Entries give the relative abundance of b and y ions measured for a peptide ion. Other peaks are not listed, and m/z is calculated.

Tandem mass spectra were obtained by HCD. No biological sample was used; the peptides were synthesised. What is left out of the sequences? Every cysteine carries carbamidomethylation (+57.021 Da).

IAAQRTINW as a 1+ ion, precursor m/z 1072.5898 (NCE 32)
```
185.128(23) b2,
256.166(13) b3,
319.140(19) y2,
384.224(34) b4,
540.325(100) b5,
641.373(26) b6,
689.373(22) y5,
754.457(25) b7,
817.432(11) y6,
868.500(94) b8,
888.469(15) y7,
959.506(7) y8
```

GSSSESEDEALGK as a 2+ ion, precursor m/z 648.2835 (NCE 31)
```
145.061(11) b2,
147.113(12) y1,
204.134(56) y2,
317.218(19) y3,
388.255(16) y4,
448.167(5) b5,
517.298(10) y5,
576.257(4) y11 2+,
632.325(23) y6,
761.368(24) y7,
848.400(100) y8,
977.442(40) y9,
1064.474(30) y10,
1151.506(10) y11
```

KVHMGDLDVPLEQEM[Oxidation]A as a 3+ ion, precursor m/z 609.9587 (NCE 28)
```
228.171(2) b2,
237.090(41) y2,
334.663(5) b6 2+,
365.230(5) b3,
366.133(9) y3,
391.205(9) b7 2+,
448.718(100) b8 2+,
494.192(6) y4,
496.270(5) b4,
498.253(90) b9 2+,
546.779(20) b10 2+,
553.292(1) b5,
603.321(22) b11 2+,
623.234(2) y5,
667.842(22) b12 2+,
731.872(23) b13 2+,
736.318(3) y6,
781.403(5) b7,
796.393(29) b14 2+,
833.371(51) y7,
869.911(4) b15 2+,
896.429(59) b8,
932.439(2) y8,
995.498(64) b9,
1205.635(1) b11,
1334.677(1) b12
```

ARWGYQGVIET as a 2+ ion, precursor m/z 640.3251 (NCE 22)
```
120.066(9) y1,
228.146(5) b2,
249.108(28) y2,
362.192(25) y3,
410.198(5) b7 2+,
414.225(1) b3,
459.733(46) b8 2+,
461.261(1) y4,
471.246(2) b4,
516.275(40) b9 2+,
518.282(3) y5,
580.796(53) b10 2+,
634.310(8) b5,
646.341(4) y6,
762.368(15) b6,
819.390(11) b7,
918.458(100) b8,
1031.542(86) b9,
1052.505(5) y9,
1160.585(14) b10
```

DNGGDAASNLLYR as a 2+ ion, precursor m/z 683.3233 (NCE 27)
```
175.119(18) y1,
230.077(45) b2,
287.099(15) b3,
338.182(41) y2,
344.120(9) b4,
451.266(29) y3,
454.253(1) y8 2+,
459.147(11) b5,
511.767(1) y9 2+,
530.184(8) b6,
540.278(1) y10 2+,
564.350(13) y4,
568.788(4) y11 2+,
601.221(8) b7,
625.810(1) y12 2+,
678.393(24) y5,
688.253(2) b8,
765.425(100) y6,
802.296(1) b9,
836.462(88) y7,
907.500(51) y8,
915.380(4) b10,
1022.527(25) y9,
1028.464(2) b11,
1079.548(22) y10,
1136.569(34) y11,
1191.528(1) b12
```

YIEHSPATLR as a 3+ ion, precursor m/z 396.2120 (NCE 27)
```
175.119(21) y1,
279.174(33) y5 2+,
288.203(9) y2,
315.648(11) b5 2+,
389.251(29) y3,
391.219(56) y7 2+,
455.741(57) y8 2+,
460.288(33) y4,
512.283(88) y9 2+,
543.256(13) b4,
557.341(100) y5,
644.373(64) y6,
781.432(10) y7
```

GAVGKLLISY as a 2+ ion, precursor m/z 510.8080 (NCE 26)
```
129.066(8) b2,
182.081(51) y1,
228.134(8) b3,
269.113(100) y2,
285.156(2) b4,
320.213(1) b7 2+,
376.755(1) b8 2+,
382.197(7) y3,
413.251(3) b5,
420.271(4) b9 2+,
446.779(19) y8 2+,
495.281(1) y4,
526.335(8) b6,
608.365(1) y5,
639.419(33) b7,
736.460(4) y6,
752.503(74) b8,
793.482(47) y7,
839.535(26) b9,
892.550(17) y8
```

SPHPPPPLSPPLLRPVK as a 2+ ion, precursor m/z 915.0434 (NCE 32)
```
147.113(1) y1,
185.092(1) b2,
322.151(26) b3,
343.234(1) y3,
419.204(8) b4,
460.308(3) y8 2+,
503.824(1) y9 2+,
516.257(1) b5,
560.366(1) y10 2+,
608.892(7) y11 2+,
612.419(1) y5,
657.419(67) y12 2+,
705.945(52) y13 2+,
754.472(100) y14 2+,
822.556(2) y7,
823.001(17) y15 2+,
919.609(17) y8,
1006.641(7) y9,
1119.725(3) y10,
1216.778(14) y11,
1313.830(41) y12,
1410.883(49) y13,
1507.936(47) y14,
1644.995(3) y15
```

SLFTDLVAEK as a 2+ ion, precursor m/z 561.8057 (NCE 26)
```
147.113(2) y1,
201.123(47) b2,
276.155(2) y2,
347.193(9) y3,
348.192(7) b3,
388.213(1) y7 2+,
446.261(5) y4,
449.239(2) b4,
461.748(23) y8 2+,
518.290(1) y9 2+,
559.345(6) y5,
564.266(1) b5,
674.372(21) y6,
677.350(1) b6,
775.420(45) y7,
776.419(11) b7,
922.488(100) y8,
976.499(1) b9,
1035.572(1) y9
```

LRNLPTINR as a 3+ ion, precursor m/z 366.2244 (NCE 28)
```
175.119(13) y1,
192.621(3) b3 2+,
201.627(1) y3 2+,
249.163(3) b4 2+,
270.192(9) b2,
289.162(38) y2,
297.690(5) b5 2+,
300.677(19) y5 2+,
348.214(2) b6 2+,
384.235(100) b3,
402.246(40) y3,
461.777(1) b8 2+,
492.291(2) y8 2+,
497.319(65) b4,
503.294(50) y4,
600.346(27) y5,
695.420(4) b6
```

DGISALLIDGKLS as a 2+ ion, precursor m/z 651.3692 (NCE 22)
```
106.050(20) y1,
173.056(4) b2,
219.134(60) y2,
286.140(66) b3,
347.229(8) y3,
373.172(26) b4,
404.250(38) y4,
429.768(2) y8 2+,
444.209(37) b5,
508.803(6) y10 2+,
519.277(82) y5,
542.306(41) b11 2+,
557.293(80) b6,
565.345(6) y11 2+,
593.856(1) y12 2+,
598.848(27) b12 2+,
632.361(100) y6,
670.377(74) b7,
745.445(76) y7,
783.461(36) b8,
858.529(46) y8,
898.488(12) b9,
929.567(22) y9,
955.509(7) b10,
1016.599(71) y10,
1083.604(52) b11,
1129.683(1) y11,
1196.688(15) b12
```

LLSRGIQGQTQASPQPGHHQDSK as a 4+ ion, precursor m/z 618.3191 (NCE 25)
```
227.175(16) b2,
234.145(23) y2,
384.740(15) b7 2+,
477.280(22) b9 2+,
506.575(29) y14 3+,
527.804(32) b10 2+,
565.771(56) y10 2+,
609.286(100) y11 2+,
627.352(18) b12 2+,
640.414(22) b6,
644.805(88) y12 2+,
708.834(42) y13 2+,
746.377(22) b21 3+,
748.700(47) y21 3+,
759.358(90) y14 2+,
768.473(24) b7,
786.395(13) y22 3+,
851.898(14) y16 2+,
905.422(23) y8,
953.553(26) b9,
1054.600(11) b10
```

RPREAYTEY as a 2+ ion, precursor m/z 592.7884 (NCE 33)
```
182.081(38) y1,
254.161(9) b2,
270.156(12) b4 2+,
305.675(6) b5 2+,
311.124(3) y2,
387.206(11) b6 2+,
410.262(6) b3,
412.171(8) y3,
437.730(22) b7 2+,
502.251(100) b8 2+,
874.453(5) b7,
931.416(5) y7,
1028.468(31) y8
```

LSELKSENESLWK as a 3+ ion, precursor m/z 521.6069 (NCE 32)
```
147.113(32) y1,
201.123(32) b2,
267.158(1) y4 2+,
330.166(12) b3,
333.192(53) y2,
388.701(1) y6 2+,
443.250(1) b4,
446.276(9) y3,
515.756(1) b9 2+,
533.308(22) y4,
560.785(44) y9 2+,
571.345(1) b5,
617.327(38) y10 2+,
658.377(1) b6,
662.351(8) y5,
681.849(18) y11 2+,
708.854(1) b12 2+,
725.365(100) y12 2+,
776.394(10) y6,
787.420(1) b7,
901.463(3) b8,
905.436(10) y7,
992.468(60) y8,
1030.505(2) b9,
1117.537(6) b10,
1120.563(14) y9,
1230.621(1) b11,
1233.647(3) y10
```